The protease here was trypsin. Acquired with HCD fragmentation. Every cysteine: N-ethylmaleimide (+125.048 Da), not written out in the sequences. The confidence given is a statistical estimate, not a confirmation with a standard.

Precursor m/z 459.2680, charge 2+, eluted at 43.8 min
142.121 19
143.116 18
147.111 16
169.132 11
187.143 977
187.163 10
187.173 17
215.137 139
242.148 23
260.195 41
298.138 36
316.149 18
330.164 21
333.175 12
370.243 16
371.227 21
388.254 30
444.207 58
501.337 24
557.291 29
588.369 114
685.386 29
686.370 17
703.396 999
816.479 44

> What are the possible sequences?
TIDSLQLK
Probability correct: 0.99
Next best: n/a

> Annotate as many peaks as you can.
{"y1": 147.11, "y2": 260.20, "y3": 388.25, "y4": 501.34, "y5": 588.37, "y6": 703.40, "y7": 816.48, "b2": 215.14, "b3": 330.16, "y3-18": 370.24, "y3-17": 371.23, "y6-18": 685.39, "y6-17": 686.37, "a2": 187.14, "internal LQ": 242.15, "internal IDS-18": 298.14, "internal IDS": 316.15, "internal DSLQ": 444.21}

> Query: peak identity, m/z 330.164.
Ion: b3. m/z: 330.164. Corresponds to the first 3 residues (TID), charge 1+.

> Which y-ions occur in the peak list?
y1, y2, y3, y4, y5, y6 and y7.

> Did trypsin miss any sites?
None were missed.